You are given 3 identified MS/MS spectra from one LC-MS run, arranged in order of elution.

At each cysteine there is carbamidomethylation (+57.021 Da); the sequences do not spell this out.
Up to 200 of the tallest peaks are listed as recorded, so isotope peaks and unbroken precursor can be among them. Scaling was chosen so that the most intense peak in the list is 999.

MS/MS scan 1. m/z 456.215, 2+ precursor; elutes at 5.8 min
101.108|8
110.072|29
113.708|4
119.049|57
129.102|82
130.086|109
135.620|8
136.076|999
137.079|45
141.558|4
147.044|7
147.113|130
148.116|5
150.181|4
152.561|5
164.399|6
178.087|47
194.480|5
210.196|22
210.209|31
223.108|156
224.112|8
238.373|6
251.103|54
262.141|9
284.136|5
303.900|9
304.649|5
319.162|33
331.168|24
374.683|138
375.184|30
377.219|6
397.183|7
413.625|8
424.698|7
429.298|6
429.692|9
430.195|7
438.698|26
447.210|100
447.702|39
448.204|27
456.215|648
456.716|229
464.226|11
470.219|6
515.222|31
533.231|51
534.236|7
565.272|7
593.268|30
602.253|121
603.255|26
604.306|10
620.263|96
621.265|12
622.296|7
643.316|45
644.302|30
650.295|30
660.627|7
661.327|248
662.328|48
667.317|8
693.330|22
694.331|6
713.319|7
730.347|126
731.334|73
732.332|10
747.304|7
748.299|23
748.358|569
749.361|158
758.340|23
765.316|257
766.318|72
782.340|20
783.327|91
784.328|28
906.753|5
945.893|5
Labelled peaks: {"147.113": "y(1) +K", "262.141": "y(2) +D", "319.162": "y(3) +G", "604.306": "y(5) +RE", "661.327": "y(6) +G", "331.168": "y(6)^2", "748.358": "y(7) +S", "374.683": "y(7)^2", "251.103": "b(2) +YS", "464.226": "b(4) +GR", "593.268": "b(5) +E", "650.295": "b(6) +G", "765.316": "b(7) +D", "129.102": "y(1)-H2O", "130.086": "y(1)-NH3", "430.195": "y(4)-H2O", "643.316": "y(6)-H2O", "644.302": "y(6)-NH3", "730.347": "y(7)-H2O", "731.334": "y(7)-NH3", "747.304": "b(7)-H2O", "223.108": "a(2)", "565.272": "a(5)", "622.296": "a(6)", "447.210": "p-H2O^2", "447.702": "p-NH3^2", "456.215": "p^2", "101.108": "imm(K)", "136.076": "imm(Y)", "137.079": "imm(Y) M+1", "148.116": "y(1) M+1", "224.112": "a(2) M+1", "375.184": "y(7)^2 M+1", "448.204": "p-NH3^2 M+1", "456.716": "p^2 M+1", "662.328": "y(6) M+1", "732.332": "y(7)-NH3 M+1", "749.361": "y(7) M+1", "766.318": "b(7) M+1"}
Candidate: YSGREGDK
Posterior probability: 99%
Intensity explained: 83%
Order not fixed by the main ion series: none

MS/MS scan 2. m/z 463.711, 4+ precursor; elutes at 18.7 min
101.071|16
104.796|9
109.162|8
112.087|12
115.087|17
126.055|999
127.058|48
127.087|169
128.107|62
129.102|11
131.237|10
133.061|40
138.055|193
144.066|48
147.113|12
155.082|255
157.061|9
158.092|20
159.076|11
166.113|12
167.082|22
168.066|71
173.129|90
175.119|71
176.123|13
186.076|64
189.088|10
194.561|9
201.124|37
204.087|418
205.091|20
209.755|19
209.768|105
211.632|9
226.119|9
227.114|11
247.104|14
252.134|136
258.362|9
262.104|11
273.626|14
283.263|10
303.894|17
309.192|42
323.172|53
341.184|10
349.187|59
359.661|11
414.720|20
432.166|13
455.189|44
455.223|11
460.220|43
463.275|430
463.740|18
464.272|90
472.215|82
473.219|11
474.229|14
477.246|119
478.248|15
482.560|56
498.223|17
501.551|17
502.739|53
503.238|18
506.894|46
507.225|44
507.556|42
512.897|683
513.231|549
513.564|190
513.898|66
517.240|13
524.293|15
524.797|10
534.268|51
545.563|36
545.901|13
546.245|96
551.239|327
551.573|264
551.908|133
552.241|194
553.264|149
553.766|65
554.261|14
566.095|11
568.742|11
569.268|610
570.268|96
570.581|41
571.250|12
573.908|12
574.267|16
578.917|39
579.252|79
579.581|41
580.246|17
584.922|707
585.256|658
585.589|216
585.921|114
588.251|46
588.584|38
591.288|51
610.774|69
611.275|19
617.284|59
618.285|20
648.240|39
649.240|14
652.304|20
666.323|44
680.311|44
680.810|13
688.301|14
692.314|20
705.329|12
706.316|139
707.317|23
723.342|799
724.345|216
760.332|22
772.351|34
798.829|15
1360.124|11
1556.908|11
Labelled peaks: {"175.119": "y(1) +R", "546.245": "y(4) +PNC", "273.626": "y(4)^2", "617.284": "y(5) +A", "474.229": "y(8)^2 +SSR", "502.739": "y(9)^2 +G", "553.264": "y(10)^2 +T", "610.774": "y(11)^2 +D", "512.897": "y(13)^3 +CR", "551.239": "y(14)^3 +D", "584.922": "y(15)^3 +T", "201.124": "b(2) +VT", "158.092": "y(1)-NH3", "432.166": "y(3)-NH3", "680.311": "y(12)-NH3^2", "760.332": "y(13)-NH3^2", "173.129": "a(2)", "112.087": "imm(R-NH3)", "176.123": "y(1) M+1", "503.238": "y(9)^2 M+1", "513.231": "y(13)^3 M+1", "513.564": "y(13)^3 M+2", "513.898": "y(13)^3 M+3", "551.573": "y(14)^3 M+1", "551.908": "y(14)^3 M+2", "552.241": "y(14)^3 M+3", "553.766": "y(10)^2 M+1", "585.256": "y(15)^3 M+1", "585.589": "y(15)^3 M+2", "585.921": "y(15)^3 M+3", "611.275": "y(11)^2 M+1", "618.285": "y(5) M+1", "680.810": "y(12)-NH3^2 M+1"}
Candidate: VTDCRDTGSSRAPNCR
Posterior probability: 99%
Intensity explained: 42%
Protein match: Ribonuclease 4 (RNASE4, P34096)
Order not fixed by the main ion series: C4-R5, S9-R11, P13-C15

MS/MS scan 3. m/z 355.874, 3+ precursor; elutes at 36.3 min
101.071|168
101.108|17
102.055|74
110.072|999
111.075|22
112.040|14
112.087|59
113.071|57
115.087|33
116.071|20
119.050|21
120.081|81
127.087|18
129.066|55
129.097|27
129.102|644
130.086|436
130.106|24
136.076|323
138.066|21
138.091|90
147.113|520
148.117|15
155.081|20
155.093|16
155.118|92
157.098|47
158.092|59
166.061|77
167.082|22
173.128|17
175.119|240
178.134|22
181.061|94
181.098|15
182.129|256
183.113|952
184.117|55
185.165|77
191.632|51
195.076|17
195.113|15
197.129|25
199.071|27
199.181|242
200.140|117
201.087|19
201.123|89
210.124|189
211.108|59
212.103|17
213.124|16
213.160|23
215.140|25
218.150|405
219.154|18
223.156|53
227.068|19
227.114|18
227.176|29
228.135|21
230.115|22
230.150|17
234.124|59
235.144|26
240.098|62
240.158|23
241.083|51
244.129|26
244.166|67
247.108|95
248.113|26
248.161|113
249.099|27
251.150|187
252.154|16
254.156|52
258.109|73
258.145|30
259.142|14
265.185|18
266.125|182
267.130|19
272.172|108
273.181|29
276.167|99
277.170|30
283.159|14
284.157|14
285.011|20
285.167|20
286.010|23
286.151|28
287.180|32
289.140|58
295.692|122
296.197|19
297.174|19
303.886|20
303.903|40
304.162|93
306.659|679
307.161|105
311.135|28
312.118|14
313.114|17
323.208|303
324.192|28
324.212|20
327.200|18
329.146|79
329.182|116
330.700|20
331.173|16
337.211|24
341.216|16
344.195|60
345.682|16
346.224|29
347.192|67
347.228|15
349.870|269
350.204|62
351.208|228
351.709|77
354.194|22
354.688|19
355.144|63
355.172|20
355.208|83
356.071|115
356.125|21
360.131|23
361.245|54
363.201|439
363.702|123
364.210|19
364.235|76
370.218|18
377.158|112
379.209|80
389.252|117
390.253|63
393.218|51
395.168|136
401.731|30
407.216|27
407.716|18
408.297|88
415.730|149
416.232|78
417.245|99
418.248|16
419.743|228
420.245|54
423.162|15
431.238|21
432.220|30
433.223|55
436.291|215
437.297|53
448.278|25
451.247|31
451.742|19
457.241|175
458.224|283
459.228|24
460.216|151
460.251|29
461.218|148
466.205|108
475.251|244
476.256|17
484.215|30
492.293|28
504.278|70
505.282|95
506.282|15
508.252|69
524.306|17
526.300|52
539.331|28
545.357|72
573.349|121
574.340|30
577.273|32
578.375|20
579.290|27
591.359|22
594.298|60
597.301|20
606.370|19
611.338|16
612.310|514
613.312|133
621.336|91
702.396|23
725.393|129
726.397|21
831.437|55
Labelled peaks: {"147.113": "y(1) +K", "218.150": "y(2) +A", "347.192": "y(3) +Q[Deamidated]", "475.251": "y(4) +Q", "612.310": "y(5) +H", "306.659": "y(5)^2", "725.393": "y(6) +L", "363.201": "y(6)^2", "419.743": "y(7)^2 +L", "228.135": "b(2) +QV", "341.216": "b(3) +L", "591.359": "b(5) +LH", "460.251": "b(8)^2 +QQ[Deamidated]A", "129.102": "y(1)-H2O", "130.086": "y(1)-NH3", "201.123": "y(2)-NH3", "329.182": "y(3)-H2O", "457.241": "y(4)-H2O", "458.224": "y(4)-NH3", "210.124": "b(2)-H2O", "211.108": "b(2)-NH3", "323.208": "b(3)-H2O", "324.192": "b(3)-NH3", "436.291": "b(4)-H2O", "573.349": "b(5)-H2O", "574.340": "b(5)-NH3", "287.180": "b(5)-H2O^2", "702.396": "b(6)-NH3", "351.208": "b(6)-H2O^2", "831.437": "b(7)-NH3", "415.730": "b(7)-H2O^2", "451.247": "b(8)-H2O^2", "451.742": "b(8)-NH3^2", "101.071": "a(1)", "200.140": "a(2)", "349.870": "p-H2O^3", "185.165": "internal VL-CO", "199.181": "internal LL-CO", "201.087": "internal Q[Deamidated]A", "213.160": "internal VL", "223.156": "internal LH-CO", "227.176": "internal LL", "230.115": "internal QQ[Deamidated]-CO", "251.150": "internal LH", "258.109": "internal QQ[Deamidated]", "266.125": "internal HQ", "329.146": "internal QQ[Deamidated]A", "364.235": "internal LLH", "379.209": "internal LHQ", "395.168": "internal HQQ[Deamidated]", "466.205": "internal HQQ[Deamidated]A", "492.293": "internal LLHQ", "508.252": "internal LHQQ[Deamidated]", "101.108": "imm(K)", "110.072": "imm(H)", "111.075": "imm(H) M+1", "130.106": "y(1)-H2O M+1", "148.117": "y(1) M+1", "219.154": "y(2) M+1", "252.154": "internal LH M+1", "267.130": "internal HQ M+1", "307.161": "y(5)^2 M+1", "324.212": "b(3)-H2O M+1", "350.204": "p-H2O^3 M+1", "351.709": "b(6)-H2O^2 M+1", "363.702": "y(6)^2 M+1", "416.232": "b(7)-H2O^2 M+1", "420.245": "y(7)^2 M+1", "437.297": "b(4)-H2O M+1", "459.228": "y(4)-NH3 M+1", "476.256": "y(4) M+1", "613.312": "y(5) M+1", "726.397": "y(6) M+1"}
Candidate: QVLLHQQ[Deamidated]AK
Posterior probability: 95%
Intensity explained: 60%
Protein match: Lactotransferrin (LTF, P02788)
Order not fixed by the main ion series: Q1-V2

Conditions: Sample from Homo sapiens. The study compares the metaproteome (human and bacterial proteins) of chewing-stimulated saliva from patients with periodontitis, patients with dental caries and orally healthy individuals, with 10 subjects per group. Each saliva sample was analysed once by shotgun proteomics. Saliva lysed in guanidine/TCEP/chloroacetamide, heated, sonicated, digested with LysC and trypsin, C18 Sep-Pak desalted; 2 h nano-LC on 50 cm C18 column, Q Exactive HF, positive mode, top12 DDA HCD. Recorded for this sample: material: stimulated saliva; extract: LysC and trypsin digest; method: nano-LC C18 reversed phase, Q Exactive HF, top12 DDA HCD. Enzyme used for proteolysis: trypsin. Fragmentation: HCD.